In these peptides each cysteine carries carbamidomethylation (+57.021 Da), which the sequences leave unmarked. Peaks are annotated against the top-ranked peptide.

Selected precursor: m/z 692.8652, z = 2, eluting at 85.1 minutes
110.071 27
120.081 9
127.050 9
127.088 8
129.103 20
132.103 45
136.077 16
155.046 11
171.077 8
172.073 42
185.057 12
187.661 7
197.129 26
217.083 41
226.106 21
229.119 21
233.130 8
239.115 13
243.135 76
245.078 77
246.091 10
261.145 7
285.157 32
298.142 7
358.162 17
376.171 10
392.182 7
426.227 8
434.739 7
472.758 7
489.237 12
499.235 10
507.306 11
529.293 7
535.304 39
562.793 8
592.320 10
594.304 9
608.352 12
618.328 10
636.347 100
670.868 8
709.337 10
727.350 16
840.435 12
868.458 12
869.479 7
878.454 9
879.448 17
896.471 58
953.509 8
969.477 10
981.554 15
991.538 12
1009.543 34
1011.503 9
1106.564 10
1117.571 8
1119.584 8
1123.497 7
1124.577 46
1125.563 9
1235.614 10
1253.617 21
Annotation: [(132.10, "y1 +L"), (261.15, "y2 +E"), (376.17, "y3 +D"), (172.07, "b2 +GN"), (285.16, "b3 +L"), (535.30, "b5 +IH"), (636.35, "b6 +T"), (896.47, "b8 +PY"), (1009.54, "b9 +L"), (1124.58, "b10 +D"), (562.79, "b10^2+"), (1253.62, "b11 +E"), (243.14, "y2-H2O"), (358.16, "y3-H2O"), (969.48, "y8-H2O"), (155.05, "b2-NH3"), (618.33, "b6-H2O"), (878.45, "b8-H2O"), (879.45, "b8-NH3"), (991.54, "b9-H2O"), (1106.56, "b10-H2O"), (1235.61, "b11-H2O"), (507.31, "a5"), (608.35, "a6"), (981.55, "a9"), (217.08, "int(DE-CO)"), (229.12, "int(LD)"), (239.12, "int(HT)"), (245.08, "int(DE)"), (392.18, "int(YLD)"), (489.24, "int(PYLD)"), (499.24, "int(HTPY)"), (110.07, "imm. H"), (136.08, "imm. Y")]
Putative peptide: GNLIHTPYLDEL (confident, 99%)
Calculated monoisotopic mass: 1383.7034 Da
Mass error: +9.0 ppm
Explained intensity: 74%
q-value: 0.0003
Protein: Cytochrome b-c1 complex subunit 2, mitochondrial (UQCRC2, A0A6J0U360)
Protein positions: 446-457
Organism: Pogona vitticeps
Observed mass: 1383.716 Da
Stretches of unproven order: G1-N2, I4-H5, P7-Y8

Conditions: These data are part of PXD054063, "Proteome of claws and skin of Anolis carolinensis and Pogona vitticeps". Species listed for the study: Anolis carolinensis and Pogona vitticeps. Sample conditions: material: back skin. Protease used: trypsin. Mass spectrometer: Orbitrap Exploris 480. Fragmentation method: HCD.